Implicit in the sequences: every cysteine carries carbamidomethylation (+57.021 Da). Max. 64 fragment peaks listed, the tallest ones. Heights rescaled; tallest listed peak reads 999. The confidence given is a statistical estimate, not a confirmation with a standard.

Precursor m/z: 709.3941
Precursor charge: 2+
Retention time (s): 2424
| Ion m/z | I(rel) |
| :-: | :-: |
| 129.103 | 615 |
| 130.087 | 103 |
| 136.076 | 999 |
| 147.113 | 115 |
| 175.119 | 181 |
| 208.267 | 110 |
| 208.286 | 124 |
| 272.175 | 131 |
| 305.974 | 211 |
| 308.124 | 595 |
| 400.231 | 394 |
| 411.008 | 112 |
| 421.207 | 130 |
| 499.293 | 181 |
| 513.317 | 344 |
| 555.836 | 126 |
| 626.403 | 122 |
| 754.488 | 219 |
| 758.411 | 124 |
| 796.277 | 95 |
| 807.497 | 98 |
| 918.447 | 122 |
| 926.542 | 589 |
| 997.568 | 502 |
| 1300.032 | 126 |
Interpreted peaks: 175.12 is y1 +R, 400.23 is y3 +PQ, 513.32 is y4 +L, 626.40 is y5 +L, 754.49 is y6 +K, 926.54 is y8 +GD, 499.29 is y9++ +A, 555.84 is y10++ +L, 308.12 is b3 +SGY, 421.21 is b4 +L, 136.08 is immonium Y
Best match: SGYLAGDKLLPQR
Conf.: almost certain, 99%
Other candidates: none found
Chemical formula: C63H104N18O19
Cleavages seen: 8 of 12
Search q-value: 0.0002
From protein: Moesin (MSN, P26038)
Residues: 144-156
Species: Homo sapiens
Order not shown by the fragments: S1-Y3, G6-D7, P11-Q12

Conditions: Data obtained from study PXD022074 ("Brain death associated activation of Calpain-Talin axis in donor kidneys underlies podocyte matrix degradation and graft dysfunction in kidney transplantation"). Sample origin: Homo sapiens. Recorded for this sample: run type: fraction series; material: kidney cortex biopsy, pooled; fraction: gel slice 12. The peptides result from digestion with trypsin. Acquisition instrument: Q Exactive HF.